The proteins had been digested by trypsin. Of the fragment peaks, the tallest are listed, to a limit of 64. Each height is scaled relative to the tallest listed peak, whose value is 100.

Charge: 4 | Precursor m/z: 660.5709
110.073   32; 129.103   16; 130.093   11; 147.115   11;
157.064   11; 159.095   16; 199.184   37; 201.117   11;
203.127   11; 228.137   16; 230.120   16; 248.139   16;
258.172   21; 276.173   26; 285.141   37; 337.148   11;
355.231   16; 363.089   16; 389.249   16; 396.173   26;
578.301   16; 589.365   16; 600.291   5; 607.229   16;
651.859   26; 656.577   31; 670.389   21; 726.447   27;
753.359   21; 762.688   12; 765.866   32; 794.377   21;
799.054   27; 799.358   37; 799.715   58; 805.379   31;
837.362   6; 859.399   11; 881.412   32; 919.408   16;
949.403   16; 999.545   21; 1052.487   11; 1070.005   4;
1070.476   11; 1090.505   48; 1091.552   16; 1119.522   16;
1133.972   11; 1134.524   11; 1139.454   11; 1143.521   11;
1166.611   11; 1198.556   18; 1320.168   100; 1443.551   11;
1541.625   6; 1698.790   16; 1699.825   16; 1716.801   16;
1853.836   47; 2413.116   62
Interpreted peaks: 110.073 [H immonium]; 129.103 [y1-H2O]; 147.115 [y1]; 199.184 [a2]; 258.172 [y2-NH3]; 355.231 [b3]; 389.249 [y3]; 589.365 [y5]; 726.447 [y6]; 765.866 [y15++]; 999.545 [y9]; 1091.552 [b8-H2O]; 1134.524 [y20-NH3++]; 1166.611 [b9]; 1198.556 [y21-NH3++]; 1698.790 [y16-H2O]; 1699.825 [y16-NH3]; 1716.801 [y16]; 1853.836 [y17]; 2413.116 [y21]
Candidates, best first:
#1 LIQFHFHWGSSDGQGSEHTVNKK: confident
Modifications: none; Elemental formula: C118H171N35O35; Precursor mass error: -5.0 ppm; Order taken from the database: F4-F6, S10-Q14, G15-E17, T19-V20, N21-K22